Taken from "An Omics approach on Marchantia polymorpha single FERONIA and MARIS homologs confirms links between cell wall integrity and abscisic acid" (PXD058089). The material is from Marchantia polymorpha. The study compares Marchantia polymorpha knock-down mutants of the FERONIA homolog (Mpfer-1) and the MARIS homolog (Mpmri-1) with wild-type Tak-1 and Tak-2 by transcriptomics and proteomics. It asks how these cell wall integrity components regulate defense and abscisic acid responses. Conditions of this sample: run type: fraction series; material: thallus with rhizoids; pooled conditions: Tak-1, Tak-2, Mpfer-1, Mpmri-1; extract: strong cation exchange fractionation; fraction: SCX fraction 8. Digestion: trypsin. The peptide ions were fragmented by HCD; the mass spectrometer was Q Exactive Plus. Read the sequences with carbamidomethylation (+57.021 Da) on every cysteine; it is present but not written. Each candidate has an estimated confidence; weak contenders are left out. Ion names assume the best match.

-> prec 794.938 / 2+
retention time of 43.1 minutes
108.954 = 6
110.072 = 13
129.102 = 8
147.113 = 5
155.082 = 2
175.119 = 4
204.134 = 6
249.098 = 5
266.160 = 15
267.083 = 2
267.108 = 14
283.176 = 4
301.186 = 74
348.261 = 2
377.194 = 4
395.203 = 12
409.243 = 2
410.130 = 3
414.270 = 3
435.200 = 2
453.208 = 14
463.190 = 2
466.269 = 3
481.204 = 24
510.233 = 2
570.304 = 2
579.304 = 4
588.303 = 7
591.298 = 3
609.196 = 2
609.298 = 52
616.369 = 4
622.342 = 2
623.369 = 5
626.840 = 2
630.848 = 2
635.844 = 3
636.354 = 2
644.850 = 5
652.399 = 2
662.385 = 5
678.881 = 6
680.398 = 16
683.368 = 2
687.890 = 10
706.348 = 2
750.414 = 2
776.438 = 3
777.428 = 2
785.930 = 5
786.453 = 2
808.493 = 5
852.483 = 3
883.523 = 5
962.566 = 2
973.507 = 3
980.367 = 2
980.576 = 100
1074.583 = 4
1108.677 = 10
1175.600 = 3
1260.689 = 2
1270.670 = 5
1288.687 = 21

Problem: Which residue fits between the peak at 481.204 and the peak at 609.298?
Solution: Observed 128.094, residue mass 128.095, matched to lysine (K).

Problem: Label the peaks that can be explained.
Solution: 147.11 is y1, 204.13 is y2, 301.19 is y3, 414.27 is y4, 616.37 is y6, 883.52 is y9, 980.58 is y10, 1108.68 is y11, 623.37 is y12(2+), 687.89 is y13(2+), 481.20 is b4, 609.30 is b5, 706.35 is b6, 973.51 is b9, 1175.60 is b11, 588.30 is b11(2+), 1288.69 is b12, 644.85 is b12(2+), 129.10 is y1-H2O, 283.18 is y3-H2O, 962.57 is y10-H2O, 678.88 is y13-H2O(2+), 463.19 is b4-H2O, 579.30 is b11-H2O(2+), 1270.67 is b12-H2O, 635.84 is b12-H2O(2+), 453.21 is a4, 1260.69 is a12, 785.93 is parent-H2O(2+), 155.08 is int. PG, 249.10 is int. EH-H2O, 266.16 is int. HK, 267.11 is int. EH, 377.19 is int. EHK-H2O, 395.20 is int. EHK, 466.27 is int. PPGIT, 510.23 is int. DEHK, 110.07 is Imm-H

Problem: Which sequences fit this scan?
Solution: VDEHKPPGITTLPGK - secure, 99%